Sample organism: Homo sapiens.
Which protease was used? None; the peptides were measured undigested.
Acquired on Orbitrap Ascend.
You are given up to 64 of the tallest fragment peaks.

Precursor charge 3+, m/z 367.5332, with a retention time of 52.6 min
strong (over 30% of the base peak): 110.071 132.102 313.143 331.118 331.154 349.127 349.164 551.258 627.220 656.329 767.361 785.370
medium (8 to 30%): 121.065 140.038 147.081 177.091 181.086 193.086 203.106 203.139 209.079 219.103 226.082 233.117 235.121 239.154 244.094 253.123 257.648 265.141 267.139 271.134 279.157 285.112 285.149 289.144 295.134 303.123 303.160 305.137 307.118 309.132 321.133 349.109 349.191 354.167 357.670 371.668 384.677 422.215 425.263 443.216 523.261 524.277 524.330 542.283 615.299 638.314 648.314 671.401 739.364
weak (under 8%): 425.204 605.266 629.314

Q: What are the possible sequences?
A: HPHAVNEIAL
Chance of being right: 99%

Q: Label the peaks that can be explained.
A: 785.370: b7 | 656.329: b6 | 767.361: b7-H2O | 132.102: y1 | 110.071: immonium H | 354.167: b3-H2O | 203.139: y2 | 235.121: b2 | 542.283: b5 | 648.314: int(PHAVNE) | 443.216: b4 | 524.277: b5-H2O | 422.215: int(HAVN) | 638.314: b6-H2O | 384.677: b7-NH3++ | 425.204: b4-H2O

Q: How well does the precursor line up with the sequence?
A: The calculated m/z is 367.5331, so the error is +0.3 ppm.

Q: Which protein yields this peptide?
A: Formin-like protein 3 (FMNL3, Q8IVF7), residues 247 to 256; it is shared, with other genes numbering 1.

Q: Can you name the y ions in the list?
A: y1 and y2.